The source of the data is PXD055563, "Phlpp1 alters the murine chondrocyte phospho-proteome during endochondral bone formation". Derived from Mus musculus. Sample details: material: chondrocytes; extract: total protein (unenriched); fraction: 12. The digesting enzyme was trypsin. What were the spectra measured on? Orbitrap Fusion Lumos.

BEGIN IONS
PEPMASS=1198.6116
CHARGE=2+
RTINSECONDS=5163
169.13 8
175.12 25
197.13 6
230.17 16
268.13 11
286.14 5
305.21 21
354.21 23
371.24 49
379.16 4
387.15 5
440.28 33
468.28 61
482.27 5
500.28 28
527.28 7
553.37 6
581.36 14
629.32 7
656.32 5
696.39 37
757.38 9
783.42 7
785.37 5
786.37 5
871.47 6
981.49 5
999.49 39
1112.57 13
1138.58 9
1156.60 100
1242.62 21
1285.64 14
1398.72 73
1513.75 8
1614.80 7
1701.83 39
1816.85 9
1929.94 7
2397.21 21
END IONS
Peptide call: (+304.21)-YIDSTDLEPSTLQEEPVR
Est. probability: 99%
Modifications: a TMTpro tag on the N-terminus
Monoisotopic mass: 2395.2079 Da
Intensity explained: 57%
From protein: CTP synthase 1 (Ctps1, P70698)
Location: 336-353
Protein's organism: Mus musculus
Precursor neutral mass: 2395.209 Da
Order not shown by the fragments: T5-D6, E8-L12, P16-V17
Assignments: 169.13 [internal PV-CO]; 175.12 [y1]; 197.13 [internal PV]; 268.13 [internal PST-H2O]; 286.14 [internal PST]; 305.21 [cleaved tag]; 354.21 [y3-NH3]; 371.24 [y3]; 387.15 [internal QEE]; 440.28 [a1]; 468.28 [b1]; 482.27 [y4-H2O]; 500.28 [y4]; 527.28 [internal PSTLQ]; 553.37 [a2]; 581.36 [b2]; 629.32 [y5]; 656.32 [internal PSTLQE]; 696.39 [b3]; 757.38 [y6]; 783.42 [b4]; 981.49 [b6-H2O]; 999.49 [b6]; 1112.57 [b7]; 1138.58 [y10-NH3]